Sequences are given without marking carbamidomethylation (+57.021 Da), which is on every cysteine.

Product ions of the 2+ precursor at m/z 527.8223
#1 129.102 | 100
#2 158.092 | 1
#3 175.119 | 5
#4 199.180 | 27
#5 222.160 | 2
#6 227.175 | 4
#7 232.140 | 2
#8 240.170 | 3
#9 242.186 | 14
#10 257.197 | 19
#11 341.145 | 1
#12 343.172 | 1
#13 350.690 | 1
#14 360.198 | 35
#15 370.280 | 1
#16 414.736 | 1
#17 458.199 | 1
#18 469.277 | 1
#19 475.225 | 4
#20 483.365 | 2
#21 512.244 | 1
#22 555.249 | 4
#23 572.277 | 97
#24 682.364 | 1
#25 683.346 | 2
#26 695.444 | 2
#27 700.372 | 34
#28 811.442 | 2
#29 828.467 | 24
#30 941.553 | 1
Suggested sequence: LLKKPDQGR
Probability: 99%
Modified residues: none; Molecular formula: C46H83N15O13; Monoisotopic mass: 1053.6295 Da; Protein: Vacuolar protein sorting-associated protein 35 (VPS35, Q96QK1); Location: 660-668; Protein's organism: Homo sapiens; Observed mass: 1053.630 Da; Order not fixed by the main ion series: none
Identified fragments:
572.277 y5
360.198 y3
700.372 y6
199.180 a2
828.467 y7
257.197 int(KK)
242.186 b4++
175.119 y1
227.175 b2
475.225 y4
555.249 y5-NH3
695.444 b6
683.346 y6-NH3
232.140 y2
811.442 y7-NH3
483.365 b4
343.172 y3-NH3
414.736 y7++
341.145 int(PDQ)
370.280 int(LKK)
941.553 y8
458.199 y4-NH3
682.364 y6-H2O
469.277 int(KKPD)
350.690 y6++
158.092 y1-NH3

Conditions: Sampled organism(s): Homo sapiens. The sample: clinical group: histologically normal; time: adult; material: rectum; extract: basic reversed-phase peptide fractionation; method: basic reversed-phase fractionation, LTQ Orbitrap Elite; fraction: 06. Digested with trypsin. MS2 fragmentation method: HCD.